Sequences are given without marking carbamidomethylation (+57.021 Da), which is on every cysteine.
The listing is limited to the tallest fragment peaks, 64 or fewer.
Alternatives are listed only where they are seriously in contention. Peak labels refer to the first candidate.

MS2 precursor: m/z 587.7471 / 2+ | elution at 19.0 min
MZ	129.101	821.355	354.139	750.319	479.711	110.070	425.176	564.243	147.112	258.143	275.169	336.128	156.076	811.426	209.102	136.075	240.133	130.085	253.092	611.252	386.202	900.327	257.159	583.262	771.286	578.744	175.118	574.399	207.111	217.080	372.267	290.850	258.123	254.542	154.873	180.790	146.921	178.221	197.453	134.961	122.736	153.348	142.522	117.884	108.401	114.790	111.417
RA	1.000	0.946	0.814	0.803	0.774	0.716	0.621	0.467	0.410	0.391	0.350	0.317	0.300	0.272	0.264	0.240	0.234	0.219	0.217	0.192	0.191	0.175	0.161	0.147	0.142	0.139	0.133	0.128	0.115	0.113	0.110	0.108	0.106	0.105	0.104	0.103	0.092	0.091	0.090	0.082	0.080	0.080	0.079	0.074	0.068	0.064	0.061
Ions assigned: 147.112 -> y1 +K, 275.169 -> y2 +Q, 564.243 -> y4 +CE, 750.319 -> y5 +W, 821.355 -> y6 +A, 479.711 -> y7^2 +H, 217.080 -> b2 +TD, 354.139 -> b3 +H, 425.176 -> b4 +A, 611.252 -> b5 +W, 771.286 -> b6 +C, 900.327 -> b7 +E, 129.101 -> y1-18, 130.085 -> y1-17, 257.159 -> y2-18, 258.143 -> y2-17, 386.202 -> y3-18, 336.128 -> b3-18, 583.262 -> a5, 578.744 -> p-18^2, 209.102 -> internal HA, 253.092 -> internal DH, 258.123 -> internal AW, 110.070 -> imm(H)
Possible sequences:
* TDHAWCEQK - 99%
Elemental formula: C49H71N15O17S
Precursor mass error: -6.5 ppm
Backbone bonds with an ion: 7 of 8
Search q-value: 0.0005
Specificity: one end was not made by the enzyme

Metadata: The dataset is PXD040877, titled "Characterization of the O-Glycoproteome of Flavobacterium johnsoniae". Source species: Flavobacterium johnsoniae UW101. The sample: strain: UW101; material: soluble fraction; extract: SDS-PAGE gel bands, trypsin digest. Proteolysis was carried out with trypsin. Instrument of acquisition: Orbitrap Fusion Lumos.